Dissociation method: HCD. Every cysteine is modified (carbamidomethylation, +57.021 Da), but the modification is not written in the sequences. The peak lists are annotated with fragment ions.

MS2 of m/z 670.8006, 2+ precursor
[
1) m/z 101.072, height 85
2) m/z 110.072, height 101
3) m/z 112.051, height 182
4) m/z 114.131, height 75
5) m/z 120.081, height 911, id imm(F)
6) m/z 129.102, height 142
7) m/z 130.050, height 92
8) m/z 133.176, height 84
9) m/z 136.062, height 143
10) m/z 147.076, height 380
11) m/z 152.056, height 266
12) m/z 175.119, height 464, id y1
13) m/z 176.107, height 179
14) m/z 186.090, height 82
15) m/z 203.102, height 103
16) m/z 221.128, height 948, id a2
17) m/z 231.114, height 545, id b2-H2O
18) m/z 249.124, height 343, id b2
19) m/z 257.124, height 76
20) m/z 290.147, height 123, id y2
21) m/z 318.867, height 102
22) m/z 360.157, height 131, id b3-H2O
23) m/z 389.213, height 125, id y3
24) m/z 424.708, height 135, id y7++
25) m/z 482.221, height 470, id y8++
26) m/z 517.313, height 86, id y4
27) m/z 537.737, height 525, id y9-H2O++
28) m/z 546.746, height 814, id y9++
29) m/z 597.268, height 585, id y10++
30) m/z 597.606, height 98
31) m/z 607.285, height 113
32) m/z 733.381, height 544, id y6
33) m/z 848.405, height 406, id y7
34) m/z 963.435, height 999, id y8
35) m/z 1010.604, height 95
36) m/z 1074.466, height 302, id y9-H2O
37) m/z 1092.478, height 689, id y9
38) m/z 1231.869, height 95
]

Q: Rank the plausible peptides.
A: FTEN[+0.9840]DSEKVDR
Estimated probability: 99%